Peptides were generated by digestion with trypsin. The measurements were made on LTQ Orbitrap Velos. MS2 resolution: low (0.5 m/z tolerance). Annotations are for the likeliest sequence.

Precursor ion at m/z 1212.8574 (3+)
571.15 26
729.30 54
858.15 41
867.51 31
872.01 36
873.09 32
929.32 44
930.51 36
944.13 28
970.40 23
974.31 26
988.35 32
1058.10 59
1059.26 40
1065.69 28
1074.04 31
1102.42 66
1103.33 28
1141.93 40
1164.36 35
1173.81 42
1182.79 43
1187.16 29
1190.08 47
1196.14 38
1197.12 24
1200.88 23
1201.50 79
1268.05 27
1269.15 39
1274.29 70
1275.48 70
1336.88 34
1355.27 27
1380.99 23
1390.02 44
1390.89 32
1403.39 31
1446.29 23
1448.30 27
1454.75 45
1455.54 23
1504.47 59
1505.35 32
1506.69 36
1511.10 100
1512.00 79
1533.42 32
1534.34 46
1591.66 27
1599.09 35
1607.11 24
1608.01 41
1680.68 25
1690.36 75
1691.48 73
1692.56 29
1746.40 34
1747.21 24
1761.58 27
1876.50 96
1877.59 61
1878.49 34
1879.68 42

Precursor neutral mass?
The m/z less the proton mass (1.00728), all multiplied by 3, is 3635.550 Da.

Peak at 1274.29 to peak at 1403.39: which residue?
gap=129.10; residue=glutamate (E); residue mass=129.04

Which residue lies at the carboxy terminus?
Residue: lysine (K).

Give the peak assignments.
571.15 [y4], 729.30 [y6], 858.15 [y7], 929.32 [y8], 970.40 [b9-NH3 or b28+++], 974.31 [b19++], 1058.10 [y9], 1059.26 [y9 iso1], 1102.42 [b10], 1103.33 [b10 iso1], 1141.93 [y32+++], 1187.16 [y10], 1196.14 [y22++], 1268.05 [y24++], 1274.29 [y11], 1275.48 [y11 iso1], 1380.99 [b27-H2O++], 1390.02 [b27++], 1403.39 [y12], 1454.75 [b28++], 1504.47 [y13], 1505.35 [y13 iso1], 1511.10 [y28++], 1533.42 [b30++], 1607.11 [b31++], 1690.36 [y15], 1691.48 [y15 iso1], 1876.50 [y17], 1877.59 [y17 iso1]

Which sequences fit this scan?
VNGETDKKDDSGNETGIGEGETESEEAESAFYNK
Posterior probability: 99%

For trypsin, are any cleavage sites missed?
Missed sites: 2, after K7 and K8.

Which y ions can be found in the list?
y4, y6, y7, y8, y9, y10, y11, y12, y13, y15, y17, y22, y24, y28 and y32.

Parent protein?
Uncharacterized protein (BEMITA_LOCUS430, A0A9P0G1D4), residues 383 to 416.